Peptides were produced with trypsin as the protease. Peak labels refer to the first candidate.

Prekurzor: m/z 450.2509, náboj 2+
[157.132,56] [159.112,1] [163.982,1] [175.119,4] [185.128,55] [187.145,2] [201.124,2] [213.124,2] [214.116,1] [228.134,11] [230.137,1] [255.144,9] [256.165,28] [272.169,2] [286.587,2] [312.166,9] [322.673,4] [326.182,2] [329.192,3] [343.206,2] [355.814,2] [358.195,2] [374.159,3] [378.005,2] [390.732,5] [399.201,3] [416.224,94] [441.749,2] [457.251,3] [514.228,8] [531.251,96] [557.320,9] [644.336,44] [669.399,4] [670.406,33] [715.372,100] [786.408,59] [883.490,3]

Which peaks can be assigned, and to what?
175.119 [y1+]; 272.169 [y2+]; 329.192 [y3+]; 416.224 [y4+]; 531.251 [y5+]; 644.336 [y6+]; 322.673 [y6++]; 715.372 [y7+]; 786.408 [y8+]; 185.128 [b2+]; 256.165 [b3+]; 255.144 [y2-NH3+]; 312.166 [y3-NH3+]; 399.201 [y4-NH3+]; 514.228 [y5-NH3+]; 157.132 [a2+]

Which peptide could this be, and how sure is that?
LAALN[Deamidated]SGPR, probability 0.99

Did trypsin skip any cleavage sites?
None were missed.

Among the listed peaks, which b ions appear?
b2 and b3.

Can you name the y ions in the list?
y1, y2, y3, y4, y5, y6, y7 and y8.